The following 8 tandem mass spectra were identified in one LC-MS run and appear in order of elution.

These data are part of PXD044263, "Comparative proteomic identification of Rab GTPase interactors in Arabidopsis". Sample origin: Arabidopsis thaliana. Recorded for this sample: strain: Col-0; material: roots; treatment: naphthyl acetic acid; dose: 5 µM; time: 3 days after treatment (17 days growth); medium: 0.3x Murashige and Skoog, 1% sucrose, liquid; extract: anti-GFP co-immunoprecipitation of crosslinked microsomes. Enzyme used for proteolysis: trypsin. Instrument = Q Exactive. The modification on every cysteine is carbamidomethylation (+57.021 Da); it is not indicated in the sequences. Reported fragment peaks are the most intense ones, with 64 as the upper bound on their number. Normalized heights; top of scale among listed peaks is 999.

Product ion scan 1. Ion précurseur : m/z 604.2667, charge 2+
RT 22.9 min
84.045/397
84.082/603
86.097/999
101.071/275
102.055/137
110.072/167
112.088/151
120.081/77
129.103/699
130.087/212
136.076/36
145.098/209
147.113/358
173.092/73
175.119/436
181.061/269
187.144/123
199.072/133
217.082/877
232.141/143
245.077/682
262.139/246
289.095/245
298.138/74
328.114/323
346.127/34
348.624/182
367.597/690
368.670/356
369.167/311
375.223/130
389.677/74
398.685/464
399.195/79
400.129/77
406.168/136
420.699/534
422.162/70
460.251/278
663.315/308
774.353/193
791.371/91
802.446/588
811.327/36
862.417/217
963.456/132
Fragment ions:
147.113: y1 +K
262.139: y2 +D
375.223: y3 +L
663.315: y5 +CQ
791.371: y6 +Q
862.417: y7 +A
963.456: y8 +T
245.077: b2 +DE
346.127: b3 +T
129.103: y1-18
130.087: y1-17
774.353: y6-17
328.114: b3-18
217.082: a2
84.045: imm. E-18
84.082: imm. K-17
86.097: imm. L/I
101.071: imm. Q
102.055: imm. E
Possible sequences: {"DETAQCQLDK": "99%"}
Precursor mass error: +0.1 ppm
Measured neutral mass: 1206.519 Da

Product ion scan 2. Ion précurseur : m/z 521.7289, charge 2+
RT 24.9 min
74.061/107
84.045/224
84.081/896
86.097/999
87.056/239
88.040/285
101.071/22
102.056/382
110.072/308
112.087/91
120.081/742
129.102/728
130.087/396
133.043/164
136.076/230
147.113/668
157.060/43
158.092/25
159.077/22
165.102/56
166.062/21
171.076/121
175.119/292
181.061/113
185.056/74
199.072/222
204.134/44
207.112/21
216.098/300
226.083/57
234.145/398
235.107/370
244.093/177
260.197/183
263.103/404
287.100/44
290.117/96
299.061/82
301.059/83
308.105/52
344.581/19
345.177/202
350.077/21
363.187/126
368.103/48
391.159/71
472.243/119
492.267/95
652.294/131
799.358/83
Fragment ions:
147.113: y1 +K
234.145: y2 +S
652.294: y6
799.358: y7 +F
244.093: b2 +NE
391.159: b3 +F
129.102: y1-18
130.087: y1-17
226.083: b2-18
87.056: a1
216.098: a2
84.045: imm. E-18
84.081: imm. K-17
88.040: imm. D
102.056: imm. E
120.081: imm. F
Possible sequences: {"NEFGM[Oxidation]VDSK": "95%"}
Precursor mass error: -0.4 ppm
Measured neutral mass: 1041.443 Da

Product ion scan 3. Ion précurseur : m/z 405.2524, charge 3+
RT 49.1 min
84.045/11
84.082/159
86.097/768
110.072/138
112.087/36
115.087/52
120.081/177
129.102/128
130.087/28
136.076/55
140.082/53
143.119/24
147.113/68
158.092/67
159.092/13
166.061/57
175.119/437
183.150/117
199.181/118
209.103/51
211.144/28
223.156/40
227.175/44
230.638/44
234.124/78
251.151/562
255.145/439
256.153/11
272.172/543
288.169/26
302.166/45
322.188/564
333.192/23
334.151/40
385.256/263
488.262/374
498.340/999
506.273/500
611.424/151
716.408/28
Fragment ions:
175.119: y1 +R
272.172: y2 +P
385.256: y3 +I
498.340: y4 +L
611.424: y5 +I
251.151: b2 +LH
322.188: b3 +A
506.273: b5 +PS
302.166: b6^2 +P
716.408: b7 +I
158.092: y1-17
255.145: y2-17
488.262: b5-18
223.156: a2
183.150: internal-PI-28
199.181: internal-IL-28
209.103: internal-HA
211.144: internal-PI
227.175: internal-IL
86.097: imm. L/I
110.072: imm. H
112.087: imm. R-17
Possible sequences: {"LHAPSPILIPR": "99%"}
Precursor mass error: +0.9 ppm
Measured neutral mass: 1212.735 Da

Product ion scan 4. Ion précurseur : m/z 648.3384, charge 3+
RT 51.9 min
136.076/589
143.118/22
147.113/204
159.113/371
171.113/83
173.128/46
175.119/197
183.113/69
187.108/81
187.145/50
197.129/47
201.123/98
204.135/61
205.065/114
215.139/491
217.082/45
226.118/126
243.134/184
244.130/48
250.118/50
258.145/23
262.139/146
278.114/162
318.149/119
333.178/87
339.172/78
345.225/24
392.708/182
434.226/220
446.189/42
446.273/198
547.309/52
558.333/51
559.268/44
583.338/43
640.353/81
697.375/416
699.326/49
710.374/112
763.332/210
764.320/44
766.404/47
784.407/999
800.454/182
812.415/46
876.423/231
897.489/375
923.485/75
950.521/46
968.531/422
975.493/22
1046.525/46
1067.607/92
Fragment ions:
175.119: y1 +R
345.225: y3 +LG
446.273: y4 +T
583.338: y5 +H
640.353: y6 +G
697.375: y7 +G
784.407: y8 +S
392.708: y8^2
897.489: y9 +L
968.531: y10 +A
1067.607: y11 +V
205.065: b2 +M[Oxidation]G
318.149: b3 +L
763.332: b7
876.423: b8 +I
975.493: b9 +V
1046.525: b10 +A
766.404: y8-18
950.521: y10-18
812.415: b8-64
143.118: internal-GL-28
171.113: internal-GL
173.128: internal-LS-28
183.113: internal-LS-18
187.145: internal-TL-28
197.129: internal-TL-18
201.123: internal-LS
215.139: internal-TL
244.130: internal-DK
258.145: internal-GLS
446.189: internal-SDKD
Possible sequences: {"M[Oxidation]GLSDKDIVALSGGHTLGR": "99%"}
Precursor mass error: -0.4 ppm
Measured neutral mass: 1941.993 Da

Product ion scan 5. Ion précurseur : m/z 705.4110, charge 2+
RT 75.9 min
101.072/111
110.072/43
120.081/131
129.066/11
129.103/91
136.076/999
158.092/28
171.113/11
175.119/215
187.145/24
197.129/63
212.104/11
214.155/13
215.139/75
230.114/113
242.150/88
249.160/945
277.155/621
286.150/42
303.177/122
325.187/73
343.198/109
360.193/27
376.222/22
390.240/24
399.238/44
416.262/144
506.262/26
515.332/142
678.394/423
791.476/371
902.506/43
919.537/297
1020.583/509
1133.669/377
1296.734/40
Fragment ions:
175.119: y1 +R
303.177: y3 +GA
416.262: y4 +L
515.332: y5 +V
678.394: y6 +Y
791.476: y7 +L
919.537: y8 +Q
1020.583: y9 +T
1133.669: y10 +L
1296.734: y11 +Y
277.155: b2 +IY
390.240: b3 +L
158.092: y1-17
286.150: y3-17
399.238: y4-17
902.506: y8-17
249.160: a2
129.066: internal-GA
171.113: internal-LG
187.145: internal-LT-28
197.129: internal-LT-18
212.104: internal-TQ-18
214.155: internal-QL-28
215.139: internal-LT
230.114: internal-TQ
242.150: internal-QL
325.187: internal-LTQ-18
343.198: internal-LTQ
376.222: internal-LYV
506.262: internal-YLTQ
101.072: imm. Q
136.076: imm. Y
Possible sequences: {"IYLTQLYVLGAR": "99%"}
Precursor mass error: -0.3 ppm
Measured neutral mass: 1408.807 Da

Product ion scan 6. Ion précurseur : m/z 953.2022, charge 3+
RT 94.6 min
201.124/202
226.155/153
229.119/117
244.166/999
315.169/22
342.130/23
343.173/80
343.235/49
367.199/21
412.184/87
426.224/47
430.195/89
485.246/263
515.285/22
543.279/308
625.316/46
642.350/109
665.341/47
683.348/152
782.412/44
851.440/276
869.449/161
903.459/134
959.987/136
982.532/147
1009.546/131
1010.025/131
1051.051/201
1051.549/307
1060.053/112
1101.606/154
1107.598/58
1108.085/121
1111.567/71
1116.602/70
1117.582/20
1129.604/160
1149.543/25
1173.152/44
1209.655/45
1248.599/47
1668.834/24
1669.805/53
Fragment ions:
244.166: y2 +PK
343.235: y3 +V
229.119: b2 +DL
430.195: b4 +SN
543.279: b5 +L
642.350: b6 +V
1111.567: b10
1668.834: b15
903.459: b16^2 +H
959.987: b17^2 +L
1060.053: b19^2 +VT
1116.602: b20^2 +L
1173.152: b21^2 +L
226.155: y2-18
412.184: b4-18
625.316: b6-17
1051.051: b19-18^2
1051.549: b19-17^2
1107.598: b20-18^2
1108.085: b20-17^2
201.124: a2
515.285: a5
315.169: internal-LSN
342.130: internal-PED
Possible sequences: {"DLSNLVKPEDIVESEHLVTLLAVVPK": "99%"}
Precursor mass error: -0.0 ppm
Measured neutral mass: 2856.585 Da

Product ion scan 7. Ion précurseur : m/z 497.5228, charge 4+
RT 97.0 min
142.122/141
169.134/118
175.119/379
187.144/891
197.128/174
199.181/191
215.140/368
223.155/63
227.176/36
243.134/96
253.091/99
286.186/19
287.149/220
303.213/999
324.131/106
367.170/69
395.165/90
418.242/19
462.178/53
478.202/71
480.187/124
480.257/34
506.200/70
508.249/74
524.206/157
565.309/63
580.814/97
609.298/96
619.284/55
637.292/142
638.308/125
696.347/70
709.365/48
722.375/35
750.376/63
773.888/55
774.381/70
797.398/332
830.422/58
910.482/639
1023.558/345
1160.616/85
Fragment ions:
175.119: y1 +R
303.213: y2 +K
418.242: y3 +D
565.309: y4 +F
696.347: y5 +M
797.398: y6 +T
910.482: y7 +L
1023.558: y8 +I
1160.616: y9 +H
580.814: y9^2
709.365: y12^2 +AAD
773.888: y13^2 +E
830.422: y14^2 +L
215.140: b2 +IT
286.186: y2-17
197.128: b2-18
187.144: a2
199.181: internal-LL-28
227.176: internal-LL
243.134: internal-LE
253.091: internal-DH
324.131: internal-ADH
395.165: internal-AADH
Possible sequences: {"ITLLEAADHILTMFDKR": "99%"}
Precursor mass error: +0.6 ppm
Measured neutral mass: 1986.062 Da

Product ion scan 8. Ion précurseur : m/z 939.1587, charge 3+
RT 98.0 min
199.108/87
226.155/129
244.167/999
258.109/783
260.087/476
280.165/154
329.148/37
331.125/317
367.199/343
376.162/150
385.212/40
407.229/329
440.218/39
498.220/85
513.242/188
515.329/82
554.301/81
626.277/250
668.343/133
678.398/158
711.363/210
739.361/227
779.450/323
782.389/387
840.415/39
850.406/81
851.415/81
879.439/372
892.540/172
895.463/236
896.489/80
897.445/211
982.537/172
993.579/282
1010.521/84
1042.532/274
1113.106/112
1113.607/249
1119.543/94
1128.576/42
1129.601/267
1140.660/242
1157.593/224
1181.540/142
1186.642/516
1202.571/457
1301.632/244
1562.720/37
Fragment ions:
515.329: y5
678.398: y6 +Y
779.450: y7 +T
892.540: y8 +L
993.579: y9 +T
1140.660: y10 +F
1113.106: y20^2
1186.642: y21^2 +F
260.087: b3 +SGD
331.125: b4 +A
1562.720: b15
1010.521: b19-17^2
1113.607: y20^2+i
Possible sequences: {"SGDAIFSSIDRVNAELFTLTYGAIVR": "90%"}
Precursor mass error: -0.3 ppm
Measured neutral mass: 2814.454 Da